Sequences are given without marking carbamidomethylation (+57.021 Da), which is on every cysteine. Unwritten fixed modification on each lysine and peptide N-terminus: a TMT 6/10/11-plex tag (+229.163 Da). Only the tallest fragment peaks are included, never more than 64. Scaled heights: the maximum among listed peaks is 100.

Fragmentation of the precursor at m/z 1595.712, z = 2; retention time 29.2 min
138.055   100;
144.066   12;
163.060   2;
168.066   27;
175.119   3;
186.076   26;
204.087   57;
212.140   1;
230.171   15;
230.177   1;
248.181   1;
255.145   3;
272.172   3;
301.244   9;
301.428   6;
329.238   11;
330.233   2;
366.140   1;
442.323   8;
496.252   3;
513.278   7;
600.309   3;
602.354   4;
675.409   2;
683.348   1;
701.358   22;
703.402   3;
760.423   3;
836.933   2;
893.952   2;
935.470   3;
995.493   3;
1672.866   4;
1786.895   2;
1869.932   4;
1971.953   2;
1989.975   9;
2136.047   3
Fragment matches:
138.055	HexNAc fragment
204.087	HexNAc
168.066	HexNAc-2H2O
186.076	HexNAc-H2O
701.358	y7
230.171	cleaved tag
144.066	HexNAc fragment
329.238	b1
1989.975	Y1
301.244	a1
442.323	b2
513.278	y5
602.354	b3
255.145	y2-NH3
272.172	y2
703.402	b4
2136.047	Y1+Fuc
600.309	y6
760.423	b5
995.493	Y1^2+
496.252	y5-NH3
175.119	y1
893.952	Y0^2+
1786.895	Y0
675.409	a4
683.348	y7-H2O
366.140	HexHexNAc
Suggested sequence: VICTGPN(HexNAc3Hex4Fuc1)DTSPGSPR (probable)
Modified residues: an N-glycan of composition HexNAc3Hex4Fuc1 on N7
Elemental formula: C125[13C]4H213N24[15N]O65S
Monoisotopic mass: 3189.3956 Da
Share of listed intensity explained: 93%
Bonds covered: 10 of 14
Neutral mass: 3189.409 Da
Stretches of unproven order: P6-D8, P11-S13

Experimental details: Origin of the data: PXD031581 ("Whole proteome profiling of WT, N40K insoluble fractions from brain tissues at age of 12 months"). The origin of the sample is Mus musculus. Recorded for this sample: run type: fraction series; material: hippocampus; time: 12 months of age; extract: RIPA-insoluble fraction (8 M urea, 2% SDS); tmt mix: wild type and N40K transgenic; fraction: 35. Digestion was done with trypsin. How were the spectra acquired? On Q Exactive HF, using HCD.